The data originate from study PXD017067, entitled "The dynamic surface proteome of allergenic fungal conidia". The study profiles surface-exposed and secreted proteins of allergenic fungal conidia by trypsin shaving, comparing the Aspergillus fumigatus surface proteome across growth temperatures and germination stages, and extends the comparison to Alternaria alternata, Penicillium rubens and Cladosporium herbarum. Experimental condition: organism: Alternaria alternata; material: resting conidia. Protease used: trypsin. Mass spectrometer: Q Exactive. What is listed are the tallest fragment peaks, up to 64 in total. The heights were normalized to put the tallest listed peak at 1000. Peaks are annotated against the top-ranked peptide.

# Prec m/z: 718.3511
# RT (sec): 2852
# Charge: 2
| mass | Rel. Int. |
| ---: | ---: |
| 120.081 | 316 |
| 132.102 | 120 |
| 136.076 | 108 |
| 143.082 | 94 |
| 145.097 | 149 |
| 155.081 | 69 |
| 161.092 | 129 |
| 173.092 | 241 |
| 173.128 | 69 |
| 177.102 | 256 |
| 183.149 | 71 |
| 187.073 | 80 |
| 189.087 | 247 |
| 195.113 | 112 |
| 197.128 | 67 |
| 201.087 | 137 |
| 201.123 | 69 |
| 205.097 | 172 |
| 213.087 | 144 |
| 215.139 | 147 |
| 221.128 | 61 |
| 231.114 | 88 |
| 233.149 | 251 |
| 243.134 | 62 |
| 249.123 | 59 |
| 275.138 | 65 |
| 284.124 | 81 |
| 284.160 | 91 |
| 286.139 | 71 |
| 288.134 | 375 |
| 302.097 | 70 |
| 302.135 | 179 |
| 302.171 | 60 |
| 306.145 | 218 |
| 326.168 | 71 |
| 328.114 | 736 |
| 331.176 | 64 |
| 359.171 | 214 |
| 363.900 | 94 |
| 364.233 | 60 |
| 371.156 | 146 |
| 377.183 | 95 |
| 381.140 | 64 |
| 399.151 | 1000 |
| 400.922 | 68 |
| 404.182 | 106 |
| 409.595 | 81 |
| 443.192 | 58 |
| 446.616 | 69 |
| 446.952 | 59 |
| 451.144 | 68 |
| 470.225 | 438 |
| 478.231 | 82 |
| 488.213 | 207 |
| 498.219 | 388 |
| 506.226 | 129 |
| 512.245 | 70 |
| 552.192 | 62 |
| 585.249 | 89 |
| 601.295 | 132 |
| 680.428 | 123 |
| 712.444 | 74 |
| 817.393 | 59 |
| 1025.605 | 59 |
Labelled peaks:
132.102 y1 +L
233.149 y2 +T
817.393 y8
205.097 b2 +GF
306.145 b3 +T
377.183 b4 +A
506.226 b5 +E
215.139 y2-H2O
302.171 y3-H2O
288.134 b3-H2O
359.171 b4-H2O
488.213 b5-H2O
601.295 b6-H2O
177.102 a2
478.231 a5
284.124 TAE-H2O internal
286.139 DAV internal
302.097 DDA internal
302.135 TAE internal
328.114 PDD internal
399.151 PDDA internal
498.219 PDDAV internal
585.249 PDDAVS internal
120.081 Imm-F
Possible sequences:
#1 GFTAEIPDDAVSTL: 0.99
Molecular formula: C63H98N14O24; Matched intensity: 57%; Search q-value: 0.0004; Source protein: Uncharacterized protein (AA0117_g4652, A0A177DH90); Precursor neutral mass: 1434.688 Da; Cleavage: one end was not made by the enzyme; Stretches of unproven order: G1-F2, P7-S12